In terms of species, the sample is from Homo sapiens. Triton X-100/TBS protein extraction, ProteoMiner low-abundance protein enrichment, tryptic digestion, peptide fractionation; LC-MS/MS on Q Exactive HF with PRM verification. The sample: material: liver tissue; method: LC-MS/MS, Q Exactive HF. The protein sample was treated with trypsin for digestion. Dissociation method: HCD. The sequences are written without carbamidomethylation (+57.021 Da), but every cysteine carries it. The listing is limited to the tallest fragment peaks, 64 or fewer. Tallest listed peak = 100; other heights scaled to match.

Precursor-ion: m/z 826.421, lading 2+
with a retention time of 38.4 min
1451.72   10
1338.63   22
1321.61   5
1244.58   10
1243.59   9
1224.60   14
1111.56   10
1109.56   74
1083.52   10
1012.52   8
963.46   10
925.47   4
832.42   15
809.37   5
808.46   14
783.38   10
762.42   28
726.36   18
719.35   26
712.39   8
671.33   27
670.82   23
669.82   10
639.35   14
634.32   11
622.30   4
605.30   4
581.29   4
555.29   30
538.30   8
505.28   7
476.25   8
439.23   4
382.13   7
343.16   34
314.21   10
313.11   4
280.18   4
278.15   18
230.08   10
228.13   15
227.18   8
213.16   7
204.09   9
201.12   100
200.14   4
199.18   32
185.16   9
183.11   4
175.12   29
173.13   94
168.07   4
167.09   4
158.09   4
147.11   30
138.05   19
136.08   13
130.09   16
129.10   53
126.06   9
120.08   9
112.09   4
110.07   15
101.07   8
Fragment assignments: 147.11: y1+; 278.15: y2+; 505.28: y4+; 634.32: y5+; 762.42: y6+; 925.47: y7+; 1012.52: y8+; 1109.56: y9+; 555.29: y9++; 1224.60: y10+; 1338.63: y11+; 669.82: y11++; 1451.72: y12+; 726.36: y12++; 201.12: b2+; 314.21: b3+; 129.10: y1-H2O+; 130.09: y1-NH3+; 1321.61: y11-NH3+; 183.11: b2-H2O+; 1243.59: b11-H2O+; 1244.58: b11-NH3+; 622.30: b11-H2O++; 173.13: a2+; 185.16: internal VI-CO; 200.14: internal IN-CO; 213.16: internal VI; 228.13: internal IN; 230.08: internal ND; 343.16: internal IND; 476.25: internal PSYK; 136.08: immonium Y
First choice: TVINDPSYKENIMK
Match confidence: confident
Modified residues: none
Residues the ladder does not order: T1-V2, N11-I12